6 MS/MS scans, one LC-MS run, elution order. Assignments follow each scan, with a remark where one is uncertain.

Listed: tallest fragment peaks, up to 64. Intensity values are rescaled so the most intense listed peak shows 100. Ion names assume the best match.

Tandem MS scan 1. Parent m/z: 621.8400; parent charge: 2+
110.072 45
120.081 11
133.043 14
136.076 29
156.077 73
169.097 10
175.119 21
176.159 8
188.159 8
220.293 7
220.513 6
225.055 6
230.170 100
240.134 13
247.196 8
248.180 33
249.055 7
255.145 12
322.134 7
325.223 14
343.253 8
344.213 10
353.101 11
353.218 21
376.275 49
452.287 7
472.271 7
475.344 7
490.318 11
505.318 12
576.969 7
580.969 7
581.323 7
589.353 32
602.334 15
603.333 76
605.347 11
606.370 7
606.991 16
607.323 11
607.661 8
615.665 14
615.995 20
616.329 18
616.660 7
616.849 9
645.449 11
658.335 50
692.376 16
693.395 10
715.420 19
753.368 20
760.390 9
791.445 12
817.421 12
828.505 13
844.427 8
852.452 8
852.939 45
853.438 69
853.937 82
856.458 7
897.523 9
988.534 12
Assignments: y1 +H (156.077), y2 +V (255.145), b4 (602.334), b5 +L (715.420), b6 +L (828.505), b7 +C[+57.0215] (988.534), immonium H (110.072), immonium C(cam) (133.043), whole tag (230.170)
Candidate: [+229.1629]-TEAALLC[+57.0215]VH
Chance of being right: 75%
Also possible: none of these (25%)

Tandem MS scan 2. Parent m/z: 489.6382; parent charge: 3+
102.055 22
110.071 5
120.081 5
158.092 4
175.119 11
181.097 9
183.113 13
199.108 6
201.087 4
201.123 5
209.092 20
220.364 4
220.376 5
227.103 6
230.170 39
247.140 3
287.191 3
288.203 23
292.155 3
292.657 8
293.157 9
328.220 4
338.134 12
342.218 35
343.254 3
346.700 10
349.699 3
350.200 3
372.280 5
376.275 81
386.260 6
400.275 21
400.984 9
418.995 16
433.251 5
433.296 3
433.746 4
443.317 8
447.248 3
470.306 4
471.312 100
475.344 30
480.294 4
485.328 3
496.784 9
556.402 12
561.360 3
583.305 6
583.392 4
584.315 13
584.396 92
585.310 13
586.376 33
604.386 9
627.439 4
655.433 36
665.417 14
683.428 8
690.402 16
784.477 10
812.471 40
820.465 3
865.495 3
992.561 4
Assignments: y1 +K[+229.1629] (376.275), y2 +V (475.344), y3 +E[-18.0106] (586.376), y4 +P (683.428), y4²⁺ (342.218), y5 +E (812.471), b1 +[+229.1629]-G (287.191), b2 +L (400.275), b3 +A (471.312), b4 +L (584.396), b5 +A (655.433), b6 +E (784.477), b8 +PE[-18.0106] (992.561), y4-H2O (665.417), y6-H2O (865.495), y6-H2O²⁺ (433.251), y6-NH3²⁺ (433.746), a2 (372.280), a3 (443.317), a4 (556.402), a5 (627.439), int. PE[-18.0106]-CO (181.097), int. EP-CO (199.108), int. AE (201.087), int. PE[-18.0106] (209.092), int. EP (227.103), int. EPE[-18.0106] (338.134), immonium E (102.055), whole tag (230.170)
Candidate: [+229.1629]-GLALAEPE[-18.0106]VK[+229.1629]
Chance of being right: 80%
Also possible: none of these (20%)

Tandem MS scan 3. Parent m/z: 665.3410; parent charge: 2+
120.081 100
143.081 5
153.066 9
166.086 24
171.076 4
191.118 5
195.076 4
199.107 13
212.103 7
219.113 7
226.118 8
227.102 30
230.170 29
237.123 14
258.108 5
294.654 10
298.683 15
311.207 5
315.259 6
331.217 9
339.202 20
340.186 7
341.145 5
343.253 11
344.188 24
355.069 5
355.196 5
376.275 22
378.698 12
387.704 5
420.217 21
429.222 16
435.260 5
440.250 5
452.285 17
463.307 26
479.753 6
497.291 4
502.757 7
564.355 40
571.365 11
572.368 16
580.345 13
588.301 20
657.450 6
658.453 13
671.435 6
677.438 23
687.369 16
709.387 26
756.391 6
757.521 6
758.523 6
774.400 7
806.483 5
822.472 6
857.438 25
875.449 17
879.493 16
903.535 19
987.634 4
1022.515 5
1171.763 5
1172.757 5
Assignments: y1 +F (166.086), y2 +A (237.123), b1 +[+229.1629]-T (331.217), b3 +PC[+57.0215] (588.301), b4 +V (687.369), b5 +S (774.400), b6 +T (875.449), b7 +F (1022.515), y2-H2O (219.113), b5-H2O (756.391), b6-H2O (857.438), immonium F (120.081), whole tag (230.170)
Candidate: [+229.1629]-TPC[+57.0215]VSTFAAF
Chance of being right: 99%
Modifications: a TMT 6/10/11-plex tag on the N-terminus and carbamidomethylation on C3 | Elemental formula: C58[13C]4H93N12[15N]O17S | Monoisotopic mass: 1328.6638 Da | Error: +2.8 ppm | Stretches of unproven order: P2-C3

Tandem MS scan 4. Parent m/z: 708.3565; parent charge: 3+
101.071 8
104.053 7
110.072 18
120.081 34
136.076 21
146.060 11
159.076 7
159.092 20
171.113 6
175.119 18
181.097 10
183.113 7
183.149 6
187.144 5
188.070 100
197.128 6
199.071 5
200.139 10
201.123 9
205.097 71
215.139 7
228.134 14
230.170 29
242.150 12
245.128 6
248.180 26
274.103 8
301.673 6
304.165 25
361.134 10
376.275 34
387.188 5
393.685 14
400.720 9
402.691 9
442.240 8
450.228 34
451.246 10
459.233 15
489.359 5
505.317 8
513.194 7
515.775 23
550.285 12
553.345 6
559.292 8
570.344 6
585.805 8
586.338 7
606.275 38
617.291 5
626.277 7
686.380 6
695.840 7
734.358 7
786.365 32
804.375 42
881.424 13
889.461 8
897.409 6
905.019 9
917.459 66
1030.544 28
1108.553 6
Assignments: y1 +W (205.097), y2 +V (304.165), b3 +[+229.1629]-C[+57.0215]SE (606.275), b5 +PT (804.375), b6 +L (917.459), b7 +I (1030.544), b5-H2O (786.365), a6 (889.461), int. SAD (274.103), int. SADS (361.134), int. ISAD (387.188), immonium Q (101.071), immonium W (159.092), whole tag (230.170)
Candidate: [+229.1629]-C[+57.0215]SEPTLISADSSTIQVW
Chance of being right: 90%
Modifications: a TMT 6/10/11-plex tag on the N-terminus and carbamidomethylation on C1 | Elemental formula: C89[13C]4H148N21[15N]O32S | Monoisotopic mass: 2122.0455 Da | Error: +1.0 ppm | Protein match: Acetate kinase (ackA, A0A6P1ZHA9) | Species: Oceanidesulfovibrio marinus | Stretches of unproven order: C1-E3, P4-T5, S8-Q15

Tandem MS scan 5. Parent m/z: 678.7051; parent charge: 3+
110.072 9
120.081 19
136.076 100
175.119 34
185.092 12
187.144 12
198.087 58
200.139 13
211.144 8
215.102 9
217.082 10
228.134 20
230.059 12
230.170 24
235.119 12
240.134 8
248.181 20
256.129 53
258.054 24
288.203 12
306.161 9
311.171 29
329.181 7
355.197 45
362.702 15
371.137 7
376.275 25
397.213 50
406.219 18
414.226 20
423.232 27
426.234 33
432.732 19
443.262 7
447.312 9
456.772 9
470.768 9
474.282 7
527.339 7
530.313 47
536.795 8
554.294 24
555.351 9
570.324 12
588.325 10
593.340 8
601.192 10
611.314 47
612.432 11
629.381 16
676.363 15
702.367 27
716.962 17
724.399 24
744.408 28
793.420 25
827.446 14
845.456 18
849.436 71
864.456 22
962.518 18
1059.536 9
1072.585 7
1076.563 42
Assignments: y1 +R (175.119), y2 +I (288.203), y3 +W (474.282), y4 +N (588.325), y5 +N (702.367), y6 +F (849.436), y7 +I (962.518), y8 +N (1076.563), b3 +K[+229.1629]GD (530.313), b4 +V (629.381), b5 +D (744.408), b6 +T (845.456), b6²⁺ (423.232), b8 +LN (1072.585), b8²⁺ (536.795), b9²⁺ +I (593.340), y8-NH3 (1059.536), b6-H2O (827.446), b6-H2O²⁺ (414.226), b7-H2O²⁺ (470.768), int. TLN-H2O (311.171), int. TLN (329.181), immonium F (120.081), whole tag (230.170)
Candidate: K[+229.1629]GDVDTLNIFNNWIR
Chance of being right: 98%
Modifications: a TMT 6/10/11-plex tag on K1 | Elemental formula: C89[13C]4H145N24[15N]O26 | Monoisotopic mass: 2033.0897 Da | Error: +1.8 ppm | Protein match: Amino acid ABC transporter substrate-binding protein (DQK91_17565, A0A6P1ZCS0) | Species: Oceanidesulfovibrio marinus | Stretches of unproven order: K1-D3

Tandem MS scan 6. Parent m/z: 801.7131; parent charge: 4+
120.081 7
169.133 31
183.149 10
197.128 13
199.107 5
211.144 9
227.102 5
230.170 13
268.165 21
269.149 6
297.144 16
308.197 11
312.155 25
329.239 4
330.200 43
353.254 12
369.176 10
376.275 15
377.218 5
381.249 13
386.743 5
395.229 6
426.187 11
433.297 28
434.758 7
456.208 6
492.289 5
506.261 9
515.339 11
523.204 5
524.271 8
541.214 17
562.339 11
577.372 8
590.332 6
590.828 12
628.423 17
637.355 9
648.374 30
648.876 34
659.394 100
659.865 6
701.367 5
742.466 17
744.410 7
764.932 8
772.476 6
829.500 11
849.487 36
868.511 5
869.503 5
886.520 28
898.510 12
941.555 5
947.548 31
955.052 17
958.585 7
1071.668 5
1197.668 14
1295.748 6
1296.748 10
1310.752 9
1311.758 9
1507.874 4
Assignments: nothing assigned
Candidate: unknown

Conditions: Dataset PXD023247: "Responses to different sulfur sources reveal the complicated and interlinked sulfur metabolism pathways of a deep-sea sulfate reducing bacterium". organism=Oceanidesulfovibrio marinus. The enzyme used for digestion was trypsin. Instrument and fragmentation method: Q Exactive Plus, HCD.